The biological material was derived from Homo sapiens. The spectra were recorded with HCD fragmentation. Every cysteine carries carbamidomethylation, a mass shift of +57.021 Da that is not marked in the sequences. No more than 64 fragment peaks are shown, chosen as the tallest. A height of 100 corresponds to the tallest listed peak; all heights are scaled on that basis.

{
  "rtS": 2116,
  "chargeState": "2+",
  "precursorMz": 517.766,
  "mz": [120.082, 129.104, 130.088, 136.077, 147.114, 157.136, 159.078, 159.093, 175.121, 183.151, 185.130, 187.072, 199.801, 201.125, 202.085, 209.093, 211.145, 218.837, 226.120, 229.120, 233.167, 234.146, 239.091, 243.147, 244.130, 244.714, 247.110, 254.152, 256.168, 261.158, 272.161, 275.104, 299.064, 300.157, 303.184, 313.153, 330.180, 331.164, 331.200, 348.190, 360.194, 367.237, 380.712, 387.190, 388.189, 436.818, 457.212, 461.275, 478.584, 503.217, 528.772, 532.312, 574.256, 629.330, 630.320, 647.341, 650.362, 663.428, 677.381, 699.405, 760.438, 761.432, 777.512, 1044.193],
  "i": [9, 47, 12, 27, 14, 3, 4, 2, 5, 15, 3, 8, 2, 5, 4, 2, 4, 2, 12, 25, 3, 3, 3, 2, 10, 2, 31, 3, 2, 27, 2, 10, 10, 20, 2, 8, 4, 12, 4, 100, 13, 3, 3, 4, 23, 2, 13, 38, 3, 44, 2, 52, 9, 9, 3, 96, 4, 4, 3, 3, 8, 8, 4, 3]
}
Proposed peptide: [Gln->pyro-Glu]-QYIDAISNK
Match confidence: 0.99
Other contenders: nothing close
Explained intensity: 81% | Bond coverage: 7 of 8 | Protein: BAR/IMD domain-containing adapter protein 2 (BAIAP2, Q9UQB8) | Species: Homo sapiens | Observed mass: 1033.517 Da | Order taken from the database: Q1-Y2
Interpreted peaks: 348.19 -> y3, 647.34 -> y6, 532.31 -> y5, 129.10 -> y1-18, 503.22 -> b4, 461.28 -> y4, 247.11 -> a2, 261.16 -> y2, 136.08 -> Imm-Y, 229.12 -> ID internal, 388.19 -> b3, 300.16 -> IDA internal, 147.11 -> y1, 360.19 -> a3, 331.16 -> y3-17, 130.09 -> y1-17, 275.10 -> b2, 244.13 -> y2-17, 629.33 -> y6-18, 574.26 -> b5, 187.07 -> DA internal, 201.13 -> IS internal, 202.09 -> SN internal, 159.08 -> DA-28 internal, 330.18 -> y3-18, 387.19 -> DAIS internal, 157.14 -> AI-28 internal, 254.15 -> AIS-18 internal, 185.13 -> AI internal, 630.32 -> y6-17, 380.71 -> y7^2+, 243.15 -> y2-18, 272.16 -> AIS internal